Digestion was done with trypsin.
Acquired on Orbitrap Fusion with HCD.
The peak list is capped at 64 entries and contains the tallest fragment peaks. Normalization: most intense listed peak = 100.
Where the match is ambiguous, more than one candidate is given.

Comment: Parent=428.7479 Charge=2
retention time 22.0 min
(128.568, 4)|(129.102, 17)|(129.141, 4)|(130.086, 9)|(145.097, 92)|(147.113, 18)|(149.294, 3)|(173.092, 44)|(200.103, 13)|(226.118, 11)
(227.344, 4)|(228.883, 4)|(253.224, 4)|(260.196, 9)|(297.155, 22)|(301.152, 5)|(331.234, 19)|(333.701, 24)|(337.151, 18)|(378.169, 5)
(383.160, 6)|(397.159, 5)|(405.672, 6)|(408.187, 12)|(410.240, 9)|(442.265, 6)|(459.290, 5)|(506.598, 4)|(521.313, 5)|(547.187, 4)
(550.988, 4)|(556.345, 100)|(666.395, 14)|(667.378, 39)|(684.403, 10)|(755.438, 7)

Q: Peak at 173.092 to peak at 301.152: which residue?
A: The residue mass of glutamine (Q) is 128.059, which matches the gap of 128.060.

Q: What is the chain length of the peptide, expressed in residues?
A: Peptide length = 8 residues.

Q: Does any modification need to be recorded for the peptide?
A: No modification to report.

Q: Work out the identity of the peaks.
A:
129.102 → y1-H2O
130.086 → y1-NH3
145.097 → a2
147.113 → y1
173.092 → b2
200.103 → int AQ
226.118 → int QP
260.196 → y2
297.155 → int AQP
301.152 → b3
331.234 → y3
410.240 → int PQAL
442.265 → y4-NH3
459.290 → y4
556.345 → y5
667.378 → y6-NH3
684.403 → y6
755.438 → y7

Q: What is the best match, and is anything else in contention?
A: TAQPQALK
Probability correct: 99%

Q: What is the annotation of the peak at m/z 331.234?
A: m/z 331.234 is due to y3, that is, the last 3 residues (ALK), charge 1+.

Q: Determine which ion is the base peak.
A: Peak m/z 556.345 -> y5: the last 5 residues (PQALK), charge 1+.

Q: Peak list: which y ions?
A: y1, y2, y3, y4, y5, y6 and y7.

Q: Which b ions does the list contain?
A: b2 and b3.